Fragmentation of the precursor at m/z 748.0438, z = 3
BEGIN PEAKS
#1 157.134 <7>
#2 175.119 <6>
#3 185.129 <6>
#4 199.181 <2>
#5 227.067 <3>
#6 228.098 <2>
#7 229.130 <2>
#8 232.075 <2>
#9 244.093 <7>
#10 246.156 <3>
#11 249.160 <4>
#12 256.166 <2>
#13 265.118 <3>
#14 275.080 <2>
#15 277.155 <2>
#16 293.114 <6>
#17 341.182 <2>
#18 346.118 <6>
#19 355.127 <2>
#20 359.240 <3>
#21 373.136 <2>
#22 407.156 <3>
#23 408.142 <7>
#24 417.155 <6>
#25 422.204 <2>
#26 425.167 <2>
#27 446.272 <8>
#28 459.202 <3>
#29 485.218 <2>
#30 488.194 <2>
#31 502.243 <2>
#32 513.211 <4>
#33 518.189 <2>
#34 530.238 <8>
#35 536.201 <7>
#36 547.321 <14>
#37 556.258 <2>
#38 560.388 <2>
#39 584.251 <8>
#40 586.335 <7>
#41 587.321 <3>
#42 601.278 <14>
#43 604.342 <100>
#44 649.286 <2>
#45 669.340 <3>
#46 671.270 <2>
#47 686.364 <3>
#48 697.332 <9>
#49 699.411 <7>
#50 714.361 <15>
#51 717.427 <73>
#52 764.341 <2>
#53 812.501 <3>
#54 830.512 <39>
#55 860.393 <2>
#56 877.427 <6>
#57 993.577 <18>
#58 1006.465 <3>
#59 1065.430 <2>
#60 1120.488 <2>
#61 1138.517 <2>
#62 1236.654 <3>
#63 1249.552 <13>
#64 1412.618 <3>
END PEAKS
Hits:
* AIAC[+57.0215]NAIYEDQYLLGTSLAR, almost certain, 99%
Mods: carbamidomethylation on C4; Molecular formula: C98H156N26O32S; Precursor mass error: -0.2 ppm; Explained intensity: 92%; Cleavages seen: 16 of 19; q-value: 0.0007; Protein: Argininosuccinate synthase (BJF96_g8571, A0A2J8D106); Protein positions: 77-96; Taxon: Verticillium dahliae; Observed mass: 2241.110 Da; Residues whose order the peaks leave open: A1-I2, C4-N5, D10-Q11
Annotation:
BEGIN PEAKS
#1 157.134 <7> "a2"
#2 175.119 <6> "y1"
#3 185.129 <6> "b2"
#4 199.181 <2> "?"
#5 227.067 <3> "?"
#6 228.098 <2> "?"
#7 229.130 <2> "y2-NH3"
#8 232.075 <2> "int(AC[+57.0215])"
#9 244.093 <7> "int(DQ)"
#10 246.156 <3> "y2"
#11 249.160 <4> "int(IY-CO)"
#12 256.166 <2> "b3"
#13 265.118 <3> "int(YE-CO)"
#14 275.080 <2> "int(C[+57.0215]N)"
#15 277.155 <2> "int(IY)"
#16 293.114 <6> "int(YE)"
#17 341.182 <2> "?"
#18 346.118 <6> "int(AC[+57.0215]N)"
#19 355.127 <2> "int(EDQ-H2O)"
#20 359.240 <3> "y3"
#21 373.136 <2> "int(EDQ)"
#22 407.156 <3> "int(DQY)"
#23 408.142 <7> "int(YED)"
#24 417.155 <6> "int(AC[+57.0215]NA)"
#25 422.204 <2> "?"
#26 425.167 <2> "?"
#27 446.272 <8> "y4"
#28 459.202 <3> "int(IAC[+57.0215]N)"
#29 485.218 <2> "?"
#30 488.194 <2> "?"
#31 502.243 <2> "a5"
#32 513.211 <4> "b5-NH3"
#33 518.189 <2> "?"
#34 530.238 <8> "b5"
#35 536.201 <7> "int(YEDQ)"
#36 547.321 <14> "y5"
#37 556.258 <2> "?"
#38 560.388 <2> "?"
#39 584.251 <8> "b6-NH3"
#40 586.335 <7> "y6-H2O"
#41 587.321 <3> "y6-NH3"
#42 601.278 <14> "b6"
#43 604.342 <100> "y6"
#44 649.286 <2> "?"
#45 669.340 <3> "?"
#46 671.270 <2> "?"
#47 686.364 <3> "a7"
#48 697.332 <9> "b7-NH3"
#49 699.411 <7> "y7-H2O"
#50 714.361 <15> "b7"
#51 717.427 <73> "y7"
#52 764.341 <2> "?"
#53 812.501 <3> "y8-H2O"
#54 830.512 <39> "y8"
#55 860.393 <2> "b8-NH3"
#56 877.427 <6> "b8"
#57 993.577 <18> "y9"
#58 1006.465 <3> "b9"
#59 1065.430 <2> "?"
#60 1120.488 <2> "?"
#61 1138.517 <2> "?"
#62 1236.654 <3> "y11"
#63 1249.552 <13> "b11"
#64 1412.618 <3> "b12"
END PEAKS

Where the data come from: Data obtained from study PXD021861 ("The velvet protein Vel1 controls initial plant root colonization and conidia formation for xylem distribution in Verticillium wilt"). Sample: Verticillium dahliae JR2. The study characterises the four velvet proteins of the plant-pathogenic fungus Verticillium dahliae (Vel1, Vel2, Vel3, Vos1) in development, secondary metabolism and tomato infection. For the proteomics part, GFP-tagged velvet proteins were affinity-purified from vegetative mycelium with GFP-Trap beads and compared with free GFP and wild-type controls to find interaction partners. The sample: strain: JR2; material: mycelium; medium: potato dextrose medium; time: 72 h growth; extract: GFP-Trap affinity pull-down. For digestion, trypsin was used. The instrument was Q Exactive HF. Charge deconvolution was applied to those fragments whose charge was readable.